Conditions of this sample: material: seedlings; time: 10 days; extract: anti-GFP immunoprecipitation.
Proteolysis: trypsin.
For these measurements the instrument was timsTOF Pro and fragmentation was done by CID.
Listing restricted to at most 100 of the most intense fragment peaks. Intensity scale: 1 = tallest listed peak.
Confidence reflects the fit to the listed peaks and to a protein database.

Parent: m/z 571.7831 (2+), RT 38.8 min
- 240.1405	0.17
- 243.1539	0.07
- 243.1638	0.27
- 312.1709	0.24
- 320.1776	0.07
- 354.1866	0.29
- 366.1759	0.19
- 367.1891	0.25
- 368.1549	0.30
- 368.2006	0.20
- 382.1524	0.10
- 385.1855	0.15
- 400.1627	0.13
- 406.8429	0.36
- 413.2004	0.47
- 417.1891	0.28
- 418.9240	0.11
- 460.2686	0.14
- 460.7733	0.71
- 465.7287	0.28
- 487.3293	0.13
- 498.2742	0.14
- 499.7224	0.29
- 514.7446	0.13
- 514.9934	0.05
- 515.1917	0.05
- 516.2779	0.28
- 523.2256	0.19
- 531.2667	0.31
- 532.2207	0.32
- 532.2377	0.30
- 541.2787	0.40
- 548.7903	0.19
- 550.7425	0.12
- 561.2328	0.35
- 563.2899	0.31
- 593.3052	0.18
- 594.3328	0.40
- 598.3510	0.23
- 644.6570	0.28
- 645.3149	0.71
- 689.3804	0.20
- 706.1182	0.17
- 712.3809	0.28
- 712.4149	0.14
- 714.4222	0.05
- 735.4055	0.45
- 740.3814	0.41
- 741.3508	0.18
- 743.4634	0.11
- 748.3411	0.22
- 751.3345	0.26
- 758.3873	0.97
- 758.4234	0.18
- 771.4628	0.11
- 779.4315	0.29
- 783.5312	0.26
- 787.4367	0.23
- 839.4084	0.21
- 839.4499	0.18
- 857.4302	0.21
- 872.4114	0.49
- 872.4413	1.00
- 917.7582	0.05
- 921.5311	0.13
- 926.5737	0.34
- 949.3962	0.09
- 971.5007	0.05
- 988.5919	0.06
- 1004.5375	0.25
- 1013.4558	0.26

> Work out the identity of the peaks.
b5-NH3: 368.15
b5: 385.19
y3-NH3: 400.16
y3: 417.19
b6: 498.27
y4-NH3: 515.19
y4: 532.22
b7-NH3: 594.33
y5: 645.31
y6-H2O: 740.38
y6-NH3: 741.35
y6: 758.39
y7: 872.41
y8: 971.50

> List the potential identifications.
GGGVNLIDHFN
Confidence: very high, 99%

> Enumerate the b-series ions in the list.
b5 and b6.

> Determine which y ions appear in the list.
y3, y4, y5, y6, y7 and y8.